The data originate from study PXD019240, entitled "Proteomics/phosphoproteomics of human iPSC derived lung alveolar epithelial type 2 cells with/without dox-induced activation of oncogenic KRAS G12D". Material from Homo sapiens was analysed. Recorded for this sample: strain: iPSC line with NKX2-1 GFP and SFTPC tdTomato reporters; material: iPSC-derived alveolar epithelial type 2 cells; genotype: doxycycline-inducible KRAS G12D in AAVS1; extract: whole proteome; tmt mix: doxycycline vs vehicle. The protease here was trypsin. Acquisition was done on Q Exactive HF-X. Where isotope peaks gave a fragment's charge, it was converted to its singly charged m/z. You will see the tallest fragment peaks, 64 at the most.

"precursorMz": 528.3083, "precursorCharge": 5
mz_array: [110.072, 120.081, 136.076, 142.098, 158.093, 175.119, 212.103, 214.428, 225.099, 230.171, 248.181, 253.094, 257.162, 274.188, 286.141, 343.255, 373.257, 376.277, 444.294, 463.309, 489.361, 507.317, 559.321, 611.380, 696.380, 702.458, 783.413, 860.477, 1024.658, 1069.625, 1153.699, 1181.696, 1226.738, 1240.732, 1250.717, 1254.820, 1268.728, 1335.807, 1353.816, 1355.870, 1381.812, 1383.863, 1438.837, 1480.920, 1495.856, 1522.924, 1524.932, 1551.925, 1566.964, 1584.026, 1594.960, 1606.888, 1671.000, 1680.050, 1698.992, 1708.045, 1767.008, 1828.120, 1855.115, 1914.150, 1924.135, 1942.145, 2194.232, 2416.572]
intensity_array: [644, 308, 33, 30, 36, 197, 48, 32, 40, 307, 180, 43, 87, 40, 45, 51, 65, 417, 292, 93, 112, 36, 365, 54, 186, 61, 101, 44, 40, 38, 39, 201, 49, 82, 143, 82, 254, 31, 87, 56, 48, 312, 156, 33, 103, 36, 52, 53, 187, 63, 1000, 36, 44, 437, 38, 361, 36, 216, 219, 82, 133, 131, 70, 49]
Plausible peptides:
1. [TMT6plex]-YFK[TMT6plex]K[TMT6plex]EPNLFSHDAVVR (99%)
Modified residues: a TMT 6/10/11-plex tag on the N-terminus, a TMT 6/10/11-plex tag on K3 and a TMT 6/10/11-plex tag on K4; Calculated monoisotopic mass: 2636.5047 Da; Bonds covered: 12 of 15; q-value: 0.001; Protein match: Proto-oncogene c-Rel (REL, Q04864); Protein positions: 359-374; Measured neutral mass: 2636.505 Da; Order not fixed by the main ion series: Y1-K4
Matched peaks: 1594.960 b7, 110.072 immonium H, 1680.050 a8, 559.321 y5, 1708.045 b8, 1383.863 b5, 120.081 immonium F, 230.171 intact tag, 444.294 y4, 1855.115 b9, 175.119 y1, 1566.964 a7, 696.380 y6, 1924.135 b10-18, 1942.145 b10, 783.413 y7, 257.162 y2-17, 1254.820 b4, 1914.150 a10, 2194.232 b12, 373.257 y3, 1355.870 a5, 212.103 internal PN, 286.141 internal DAV, 253.094 internal HD, 225.099 internal SH, 274.188 y2, 158.093 y1-17, 1480.920 b6, 136.076 immonium Y